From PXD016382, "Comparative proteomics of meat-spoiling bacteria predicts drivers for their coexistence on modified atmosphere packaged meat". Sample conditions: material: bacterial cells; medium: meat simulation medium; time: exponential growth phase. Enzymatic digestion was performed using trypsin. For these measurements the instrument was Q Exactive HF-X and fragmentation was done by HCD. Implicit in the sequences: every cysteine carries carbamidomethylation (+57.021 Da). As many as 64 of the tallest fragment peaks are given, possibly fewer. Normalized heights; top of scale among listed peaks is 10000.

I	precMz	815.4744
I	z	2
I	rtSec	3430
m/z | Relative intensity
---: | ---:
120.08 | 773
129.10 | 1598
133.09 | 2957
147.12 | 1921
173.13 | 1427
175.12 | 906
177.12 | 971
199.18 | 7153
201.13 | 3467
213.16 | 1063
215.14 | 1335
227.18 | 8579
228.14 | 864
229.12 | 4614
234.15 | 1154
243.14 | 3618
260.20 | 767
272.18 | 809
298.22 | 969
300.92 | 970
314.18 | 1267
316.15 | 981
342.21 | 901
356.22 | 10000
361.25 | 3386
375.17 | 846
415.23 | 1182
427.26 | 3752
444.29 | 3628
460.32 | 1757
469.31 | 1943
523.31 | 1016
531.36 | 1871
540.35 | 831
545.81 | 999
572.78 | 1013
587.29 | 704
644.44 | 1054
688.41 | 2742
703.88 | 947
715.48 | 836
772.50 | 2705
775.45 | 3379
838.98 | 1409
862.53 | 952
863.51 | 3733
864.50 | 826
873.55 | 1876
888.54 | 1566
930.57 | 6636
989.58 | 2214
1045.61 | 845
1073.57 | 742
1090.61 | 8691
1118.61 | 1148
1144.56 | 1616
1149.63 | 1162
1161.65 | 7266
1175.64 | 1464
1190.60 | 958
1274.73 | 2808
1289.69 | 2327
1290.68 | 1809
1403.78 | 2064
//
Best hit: ILELACGTGALAVTLK
Confidence in the match: fairly confident
Other candidates: n/a
Chemical formula: C72H128N18O22S | Mass error: +10.5 ppm | Backbone bonds with an ion: 14 of 15 | Observed mass: 1628.934 Da
Assigned peaks:
m/z 147.12: y1 +K
m/z 260.20: y2 +L
m/z 361.25: y3 +T
m/z 460.32: y4 +V
m/z 531.36: y5 +A
m/z 644.44: y6 +L
m/z 715.48: y7 +A
m/z 772.50: y8 +G
m/z 873.55: y9 +T
m/z 930.57: y10 +G
m/z 1090.61: y11 +C
m/z 545.81: y11^2
m/z 1161.65: y12 +A
m/z 1274.73: y13 +L
m/z 1403.78: y14 +E
m/z 227.18: b2 +IL
m/z 356.22: b3 +E
m/z 469.31: b4 +L
m/z 540.35: b5 +A
m/z 129.10: y1-18
m/z 199.18: a2
m/z 173.13: int VT-28
m/z 201.13: int VT
m/z 215.14: int TL
m/z 243.14: int LE
m/z 314.18: int ELA
m/z 427.26: int LELA
Probable second peptide in the scan: DLINGETISPFPISK/2 at m/z 815.95, with b2 229.12, y2 234.15, b3 342.21, y4 444.29, y6 688.41, y7 775.45, y8 888.54, y9 989.58, y11 1175.64, y12 1289.69